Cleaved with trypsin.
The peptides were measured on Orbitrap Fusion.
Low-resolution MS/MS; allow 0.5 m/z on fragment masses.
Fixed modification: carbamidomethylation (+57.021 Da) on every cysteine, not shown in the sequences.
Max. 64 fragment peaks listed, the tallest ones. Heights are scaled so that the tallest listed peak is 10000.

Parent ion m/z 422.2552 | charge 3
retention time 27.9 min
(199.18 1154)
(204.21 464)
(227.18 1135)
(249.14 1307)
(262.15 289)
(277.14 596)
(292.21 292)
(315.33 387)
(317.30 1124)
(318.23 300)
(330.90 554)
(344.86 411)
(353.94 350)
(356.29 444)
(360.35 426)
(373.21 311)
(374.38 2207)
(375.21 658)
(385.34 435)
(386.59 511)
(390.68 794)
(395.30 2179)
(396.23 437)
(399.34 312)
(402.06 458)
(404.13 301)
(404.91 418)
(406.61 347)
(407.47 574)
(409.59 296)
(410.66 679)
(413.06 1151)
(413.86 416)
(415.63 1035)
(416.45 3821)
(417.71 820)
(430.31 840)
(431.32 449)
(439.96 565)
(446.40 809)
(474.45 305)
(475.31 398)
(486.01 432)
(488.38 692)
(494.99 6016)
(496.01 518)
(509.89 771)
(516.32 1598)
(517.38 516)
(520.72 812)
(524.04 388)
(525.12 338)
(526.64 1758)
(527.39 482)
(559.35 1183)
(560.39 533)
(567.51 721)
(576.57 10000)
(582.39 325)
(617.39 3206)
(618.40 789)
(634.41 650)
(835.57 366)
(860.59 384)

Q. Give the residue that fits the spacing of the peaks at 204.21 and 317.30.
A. gap=113.09; residue=leucine or isoleucine (L/I); residue mass=113.08

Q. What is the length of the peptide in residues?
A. Residues: 11.

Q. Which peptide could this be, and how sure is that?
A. IYKSLTELIGK - confident, 99%

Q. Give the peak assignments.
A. {"y_2": 204.21, "a_2": 249.14, "b_2": 277.14, "y_3": 317.30, "parent-H2O+++": 416.45, "y_4": 430.31, "y_9++": 494.99, "y_5": 559.35, "y_5 isotope": 560.39, "y_10++": 576.57, "b_7": 835.57, "y_8": 860.59}